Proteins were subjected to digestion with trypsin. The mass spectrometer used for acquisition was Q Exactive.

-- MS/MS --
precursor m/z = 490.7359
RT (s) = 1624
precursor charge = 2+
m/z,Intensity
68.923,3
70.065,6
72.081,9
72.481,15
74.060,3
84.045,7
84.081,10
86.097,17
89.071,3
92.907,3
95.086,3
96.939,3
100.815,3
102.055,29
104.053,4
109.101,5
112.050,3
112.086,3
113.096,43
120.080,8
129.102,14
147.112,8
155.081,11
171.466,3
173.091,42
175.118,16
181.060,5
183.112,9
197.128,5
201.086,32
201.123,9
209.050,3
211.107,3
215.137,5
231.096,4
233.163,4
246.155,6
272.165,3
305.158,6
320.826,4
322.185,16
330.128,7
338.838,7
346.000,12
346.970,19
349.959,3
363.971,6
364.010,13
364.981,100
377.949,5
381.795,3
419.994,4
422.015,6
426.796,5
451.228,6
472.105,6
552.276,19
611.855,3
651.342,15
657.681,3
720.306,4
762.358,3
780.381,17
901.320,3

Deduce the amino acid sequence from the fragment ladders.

The precursor ion (m/z 490.7359, charge 2+) has a neutral mass of 979.457 Da.

Take water plus a proton (19.018) as the start and read the y series from the C-terminus:
y1 175.118: +156.100 = R
y2 322.185: +147.067 = F
y3 451.228: +129.043 = E
y4 552.276: +101.048 = T
y5 651.342: +99.066 = V
y6 780.381: +129.039 = E
Remaining mass between the last y ion and MH+: 200.08 = a mass that would fit A + E

b ladder as read from the N-terminus, with a proton (1.007) as the base:
b2 201.086: +200.079 = a mass that would fit A + E, or C + P
b3 330.128: +129.042 = E

Putting the steps together: <gap 200.079>EVTEFR. This is not a full sequence.

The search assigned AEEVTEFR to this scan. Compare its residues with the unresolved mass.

Gap 200.079 -> AE (200.080)
Its calculated mass is 979.461 Da, and the precursor gives 979.457.

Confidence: 0.99
Peak assignments: 72.081 is immonium V | 74.060 is immonium T | 84.045 is immonium E-18 | 102.055 is immonium E | 112.086 is immonium R-17 | 120.080 is immonium F | 173.091 is a2 | 175.118 is y1 | 201.086 is b2 | 305.158 is y2-17 | 322.185 is y2 | 330.128 is b3 | 451.228 is y3 | 552.276 is y4 | 651.342 is y5 | 780.381 is y6